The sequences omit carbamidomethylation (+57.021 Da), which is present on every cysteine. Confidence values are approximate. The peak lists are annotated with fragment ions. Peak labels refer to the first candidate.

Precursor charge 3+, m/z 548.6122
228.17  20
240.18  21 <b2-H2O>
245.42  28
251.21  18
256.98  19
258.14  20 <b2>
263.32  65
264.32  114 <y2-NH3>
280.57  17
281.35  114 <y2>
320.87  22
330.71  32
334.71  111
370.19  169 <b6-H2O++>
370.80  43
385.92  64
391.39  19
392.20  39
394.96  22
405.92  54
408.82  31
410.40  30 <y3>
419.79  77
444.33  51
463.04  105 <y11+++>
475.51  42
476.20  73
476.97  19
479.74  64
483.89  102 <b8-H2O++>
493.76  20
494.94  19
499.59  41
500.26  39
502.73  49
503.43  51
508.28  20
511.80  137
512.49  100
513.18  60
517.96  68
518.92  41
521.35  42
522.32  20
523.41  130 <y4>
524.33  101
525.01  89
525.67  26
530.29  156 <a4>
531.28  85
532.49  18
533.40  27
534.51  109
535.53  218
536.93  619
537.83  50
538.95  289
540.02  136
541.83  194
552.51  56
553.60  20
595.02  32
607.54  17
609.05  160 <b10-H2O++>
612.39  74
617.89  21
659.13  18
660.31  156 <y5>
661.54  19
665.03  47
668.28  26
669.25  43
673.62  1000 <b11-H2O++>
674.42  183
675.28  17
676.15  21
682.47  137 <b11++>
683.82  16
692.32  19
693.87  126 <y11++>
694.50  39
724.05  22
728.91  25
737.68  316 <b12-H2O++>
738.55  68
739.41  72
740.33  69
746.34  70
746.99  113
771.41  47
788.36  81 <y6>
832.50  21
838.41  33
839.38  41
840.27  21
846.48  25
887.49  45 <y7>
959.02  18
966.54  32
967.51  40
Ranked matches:
1. QEYHQAVQHLEQK[+6.0201] - 0.99
Chemical formula: C65[13C]6H108N22O23; Theoretical neutral mass: 1642.8159 Da; Precursor mass error: -0.7 ppm; Share of listed intensity explained: 37%; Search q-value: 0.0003; Protein: Nucleobindin-2 (Nucb2, P81117); Protein positions: 387-399; Organism: Mus musculus; Neutral mass: 1642.815 Da; Order not shown by the fragments: Q1-E2, Y3-A6, Q12-K13

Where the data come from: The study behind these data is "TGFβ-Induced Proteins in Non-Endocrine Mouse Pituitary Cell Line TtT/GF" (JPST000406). Material from Mus musculus was analysed. The sample: strain: TtT/GF; material: cultured cells; silac mix: vehicle (light) and TGFβ (heavy); fraction: fraction 13. Protease used: trypsin. Mass spectrometer: LTQ Orbitrap. Low-resolution MS/MS; allow 0.5 m/z on fragment masses.